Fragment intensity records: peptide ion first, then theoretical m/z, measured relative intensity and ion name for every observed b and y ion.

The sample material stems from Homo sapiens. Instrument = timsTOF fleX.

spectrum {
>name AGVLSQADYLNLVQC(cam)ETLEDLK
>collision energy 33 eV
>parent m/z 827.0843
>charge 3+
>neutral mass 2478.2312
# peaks
341.218[390] (b(4))
375.224[496] (y(3))
428.250[333] (b(5))
504.239[418] (y(8)++)
504.266[446] (y(4))
556.309[354] (b(6))
568.269[701] (y(9)++)
617.350[418] (y(5))
617.803[510] (y(10)++)
627.346[482] (b(7))
674.345[319] (y(11)++)
718.398[142] (y(6))
731.366[475] (y(12)++)
742.373[319] (b(8))
787.908[404] (y(13)++)
847.441[786] (y(7))
869.440[432] (y(14)++)
905.436[78] (b(9))
962.472[390] (y(16)++)
1007.471[283] (y(8))
1018.520[397] (b(10))
1070.017[567] (y(18)++)
1132.563[999] (b(11))
1135.530[418] (y(9))
1234.598[241] (y(10))
1245.647[262] (b(12))
1344.716[312] (b(13))
1347.682[64] (y(11))
1472.774[276] (b(14))
}

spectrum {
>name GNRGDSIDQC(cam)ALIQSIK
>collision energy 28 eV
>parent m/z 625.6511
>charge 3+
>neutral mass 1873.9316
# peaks
347.229[474] (y(3))
350.672[281] (b(7)++)
385.194[444] (b(4))
408.186[392] (b(8)++)
466.765[496] (y(8)++)
472.215[370] (b(9)++)
475.287[385] (y(4))
500.221[296] (b(5))
530.795[688] (y(9)++)
552.230[555] (b(10)++)
587.253[355] (b(6))
587.749[762] (b(11)++)
588.372[740] (y(5))
644.291[355] (b(12)++)
644.850[525] (y(11)++)
688.366[155] (y(12)++)
700.337[651] (b(7))
701.456[481] (y(6))
772.493[999] (y(7))
808.378[925] (b(15)++)
815.364[540] (b(8))
932.523[577] (y(8))
943.423[74] (b(9))
1060.582[363] (y(9))
1103.453[429] (b(10))
1174.491[474] (b(11))
1175.609[348] (y(10))
1287.575[141] (b(12))
}

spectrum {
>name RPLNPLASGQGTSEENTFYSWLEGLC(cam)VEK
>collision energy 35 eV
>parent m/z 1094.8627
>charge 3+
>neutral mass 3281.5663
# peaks
276.155[288] (y(2))
375.224[477] (y(3))
481.288[144] (b(4))
535.254[371] (y(4))
648.339[310] (y(5))
692.334[538] (y(11)++)
705.360[999] (y(6))
762.462[447] (b(7))
765.869[628] (y(12)++)
769.384[560] (b(15)++)
826.405[560] (b(16)++)
834.403[182] (y(7))
849.494[257] (b(8))
873.414[295] (y(14)++)
947.487[787] (y(8))
950.463[310] (b(18)++)
1031.995[500] (b(19)++)
1034.574[91] (b(10))
1075.511[492] (b(20)++)
1096.496[348] (y(18)++)
1133.566[431] (y(9))
1168.551[401] (b(21)++)
1192.643[182] (b(12))
1217.547[333] (y(21)++)
1220.598[91] (y(10))
1225.093[363] (b(22)++)
1289.614[318] (b(23)++)
1318.125[469] (b(24)++)
1374.667[257] (b(25)++)
1383.661[235] (y(11))
1504.216[515] (b(27)++)
1530.730[136] (y(12))
}

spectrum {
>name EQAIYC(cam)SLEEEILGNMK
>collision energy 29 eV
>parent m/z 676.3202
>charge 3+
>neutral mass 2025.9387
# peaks
258.108[915] (b(2))
711.834[999] (y(12)++)
793.365[710] (y(13)++)
885.426[506] (y(15)++)
1094.482[144] (b(9))
}

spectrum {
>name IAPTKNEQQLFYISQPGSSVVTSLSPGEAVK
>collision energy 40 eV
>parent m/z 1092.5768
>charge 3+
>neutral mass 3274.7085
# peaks
252.145[326] (y(5)++)
600.335[876] (y(6))
687.367[977] (y(7))
717.375[685] (b(12)++)
757.907[752] (y(16)++)
773.917[494] (b(13)++)
800.451[517] (y(8))
817.433[763] (b(14)++)
821.936[494] (y(17)++)
881.462[786] (b(15)++)
882.468[606] (b(8))
887.483[247] (y(9))
921.994[528] (y(19)++)
929.989[640] (b(16)++)
958.499[460] (b(17)++)
1002.015[449] (b(18)++)
1003.526[999] (y(20)++)
1010.527[909] (b(9))
1045.531[494] (b(19)++)
1077.060[618] (y(21)++)
1087.599[741] (y(11))
1095.066[326] (b(20)++)
1123.611[471] (b(10))
1144.600[763] (b(21)++)
1195.124[528] (b(22)++)
1238.640[898] (b(23)++)
1270.679[438] (b(11))
1273.700[977] (y(13))
1433.742[438] (b(12))
1514.806[247] (y(16))
1515.775[247] (b(29)++)
}

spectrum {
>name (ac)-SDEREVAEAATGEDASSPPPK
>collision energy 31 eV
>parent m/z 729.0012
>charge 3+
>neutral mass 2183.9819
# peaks
341.218[348] (y(3))
438.271[780] (y(4))
479.709[367] (b(8)++)
515.228[999] (b(9)++)
525.303[367] (y(5))
543.259[354] (y(11)++)
550.746[354] (b(10)++)
578.778[438] (y(12)++)
601.270[297] (b(11)++)
612.335[464] (y(6))
629.781[651] (b(12)++)
659.263[342] (b(5))
678.818[271] (y(14)++)
683.372[387] (y(7))
694.302[367] (b(13)++)
758.332[644] (b(6))
787.334[496] (b(15)++)
798.399[541] (y(8))
829.369[503] (b(7))
830.850[335] (b(16)++)
927.442[226] (y(9))
958.411[522] (b(8))
971.419[77] (b(19)++)
984.463[664] (y(10))
1029.448[354] (b(9))
1085.511[348] (y(11))
1100.485[200] (b(10))
1201.533[129] (b(11))
1227.585[297] (y(13))
1258.555[419] (b(12))
1387.597[200] (b(13))
}

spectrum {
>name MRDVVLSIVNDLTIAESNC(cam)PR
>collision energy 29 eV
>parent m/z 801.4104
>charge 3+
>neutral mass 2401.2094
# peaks
272.172[348] (y(2))
432.202[695] (y(3))
473.724[799] (y(8)++)
502.244[495] (b(4))
524.248[495] (y(9)++)
546.245[295] (y(4))
580.790[243] (y(10)++)
621.829[842] (b(11)++)
633.277[408] (y(5))
678.371[591] (b(12)++)
695.325[573] (y(12)++)
714.397[269] (b(6))
728.895[747] (b(13)++)
762.320[634] (y(6))
785.437[634] (b(14)++)
801.401[460] (y(14)++)
801.429[547] (b(7))
820.956[999] (b(15)++)
833.357[530] (y(7))
885.477[469] (b(16)++)
914.513[747] (b(8))
928.993[243] (b(17)++)
946.441[652] (y(8))
1013.581[200] (b(9))
1047.489[608] (y(9))
1066.030[339] (b(19)++)
1127.624[287] (b(10))
1160.573[261] (y(10))
1389.643[156] (y(12))
1456.783[825] (b(13))
}

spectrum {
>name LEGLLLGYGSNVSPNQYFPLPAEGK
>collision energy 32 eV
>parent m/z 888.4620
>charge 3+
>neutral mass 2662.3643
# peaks
356.205[393] (y(7)++)
413.239[509] (b(4))
429.740[709] (y(8)++)
501.267[419] (y(5))
511.271[632] (y(9)++)
526.324[348] (b(5))
632.322[122] (y(11)++)
639.408[477] (b(6))
680.848[387] (y(12)++)
696.429[58] (b(7))
711.404[999] (y(7))
724.364[632] (y(13)++)
858.472[574] (y(8))
859.492[129] (b(8))
902.947[374] (y(17)++)
984.479[599] (y(18)++)
1012.989[322] (y(19)++)
1021.535[122] (y(9))
1069.531[548] (y(20)++)
1117.589[425] (b(11))
1126.073[412] (y(21)++)
1149.594[335] (y(10))
1216.657[374] (b(12))
1263.637[309] (y(11))
1303.689[438] (b(13))
1360.690[290] (y(12))
}

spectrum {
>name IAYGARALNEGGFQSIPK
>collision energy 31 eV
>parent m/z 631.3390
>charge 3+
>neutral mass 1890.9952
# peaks
357.250[462] (y(3))
444.282[820] (y(4))
530.283[515] (b(10)++)
538.772[611] (y(10)++)
572.340[999] (y(5))
587.304[447] (b(12)++)
630.833[597] (y(12)++)
632.352[410] (b(6))
719.409[544] (y(6))
776.430[574] (y(7))
833.452[805] (y(8))
962.494[403] (y(9))
1076.537[663] (y(10))
}

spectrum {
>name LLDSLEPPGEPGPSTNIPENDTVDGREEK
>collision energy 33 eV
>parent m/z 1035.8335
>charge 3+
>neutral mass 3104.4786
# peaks
429.234[244] (b(4))
671.361[999] (b(6))
694.818[511] (y(12)++)
768.414[343] (b(7))
1027.985[420] (y(19)++)
1051.531[206] (b(10))
1218.070[473] (y(23)++)
}

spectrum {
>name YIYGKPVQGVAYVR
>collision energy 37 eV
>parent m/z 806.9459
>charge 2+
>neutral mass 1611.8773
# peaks
440.218[346] (b(3))
497.239[461] (b(4))
625.334[602] (b(5))
664.378[807] (y(6))
722.387[704] (b(6))
792.436[320] (y(7))
988.557[999] (y(9))
1105.604[500] (b(10))
1336.737[666] (y(12))
}

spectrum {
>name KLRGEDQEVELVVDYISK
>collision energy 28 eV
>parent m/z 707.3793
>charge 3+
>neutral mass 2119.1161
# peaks
468.774[464] (y(8)++)
478.743[582] (b(8)++)
510.292[189] (y(4))
528.278[527] (b(9)++)
582.829[440] (y(10)++)
592.799[959] (b(10)++)
625.319[299] (y(5))
649.341[881] (b(11)++)
698.875[732] (b(12)++)
699.378[322] (b(6))
724.388[999] (y(6))
748.409[425] (b(13)++)
805.923[637] (b(14)++)
823.456[385] (y(7))
827.437[283] (b(7))
887.455[614] (b(15)++)
936.540[165] (y(8))
943.997[472] (b(16)++)
956.480[157] (b(8))
987.513[283] (b(17)++)
996.518[464] (y(17)++)
1065.583[244] (y(9))
1184.591[173] (b(10))
}

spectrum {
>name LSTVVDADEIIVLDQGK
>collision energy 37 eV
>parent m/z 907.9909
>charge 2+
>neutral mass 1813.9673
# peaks
302.171[633] (b(3))
401.239[377] (b(4))
447.220[266] (y(4))
500.308[733] (b(5))
560.304[977] (y(5))
615.335[999] (b(6))
659.372[522] (y(6))
686.372[666] (b(7))
772.456[666] (y(7))
801.399[455] (b(8))
885.540[477] (y(8))
930.441[555] (b(9))
1014.583[266] (y(9))
1043.526[100] (b(10))
1129.610[877] (y(10))
1156.610[300] (b(11))
1200.647[755] (y(11))
1255.678[122] (b(12))
1315.674[366] (y(12))
1414.742[355] (y(13))
}